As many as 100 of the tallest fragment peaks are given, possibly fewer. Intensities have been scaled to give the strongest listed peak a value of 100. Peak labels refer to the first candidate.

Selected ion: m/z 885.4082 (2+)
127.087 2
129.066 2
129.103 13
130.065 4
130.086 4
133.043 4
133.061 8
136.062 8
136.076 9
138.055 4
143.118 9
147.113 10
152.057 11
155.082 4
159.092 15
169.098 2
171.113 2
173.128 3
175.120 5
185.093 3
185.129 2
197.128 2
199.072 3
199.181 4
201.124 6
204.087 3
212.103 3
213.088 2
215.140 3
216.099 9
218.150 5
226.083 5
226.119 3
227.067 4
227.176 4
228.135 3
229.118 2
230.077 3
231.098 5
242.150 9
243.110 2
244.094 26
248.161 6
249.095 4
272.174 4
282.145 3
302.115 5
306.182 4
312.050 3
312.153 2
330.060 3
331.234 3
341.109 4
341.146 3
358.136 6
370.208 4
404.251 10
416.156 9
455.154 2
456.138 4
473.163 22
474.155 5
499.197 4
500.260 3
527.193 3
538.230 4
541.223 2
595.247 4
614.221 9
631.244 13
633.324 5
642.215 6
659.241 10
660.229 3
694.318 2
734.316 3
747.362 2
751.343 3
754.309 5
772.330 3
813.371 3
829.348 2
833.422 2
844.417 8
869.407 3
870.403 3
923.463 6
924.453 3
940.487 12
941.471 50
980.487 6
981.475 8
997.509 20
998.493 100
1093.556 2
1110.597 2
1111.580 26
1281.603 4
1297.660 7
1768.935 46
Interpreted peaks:
y1 +K	147.113
y2 +T	248.161
y4 +GV	404.251
y6 +NN[+0.9840]	633.324
y7 +N	747.362
y8 +P	844.417
y9 +P	941.471
y10 +G	998.493
y11 +I	1111.580
y12 +W	1297.660
b2 +DQ	244.094
b3 +N	358.136
b4 +D	473.163
b5 +W	659.241
b6 +I	772.330
b7 +G	829.348
y1-H2O	129.103
y1-NH3	130.086
y9-H2O	923.463
y9-NH3	924.453
y10-H2O	980.487
y10-NH3	981.475
y11-H2O	1093.556
b2-H2O	226.083
b2-NH3	227.067
b3-NH3	341.109
b4-H2O	455.154
b4-NH3	456.138
b5-NH3	642.215
b6-H2O	754.309
a2	216.099
GP-CO internal	127.087
IG-CO internal	143.118
GP internal	155.082
IG internal	171.113
VT-CO internal	173.128
VT internal	201.124
PN internal	212.103
ND internal	230.077
QN internal	243.110
DW internal	302.115
NDW internal	416.156
PPNNN[+0.9840] internal	538.230
PPNNN[+0.9840]G internal	595.247
immonium W	159.092
Sequences that fit:
1. DQNDWIGPPNNN[+0.9840]GVTK 0.90
2. DQNDWIGPPNN[+0.9840]NGVTK 0.10
PTMs: deamidation on N12
Theoretical neutral mass: 1768.8016 Da
Mass error: +0.1 ppm
Share of listed intensity explained: 61%
Bond coverage: 12 of 15

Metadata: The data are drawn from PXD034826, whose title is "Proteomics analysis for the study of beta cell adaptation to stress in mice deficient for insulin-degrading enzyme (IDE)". The sample comes from Mus musculus. Conditions of this sample: strain: NOD; material: pancreatic islets. Enzyme: trypsin. Which instrument? timsTOF. Note that fragments of known charge are reported as if singly charged.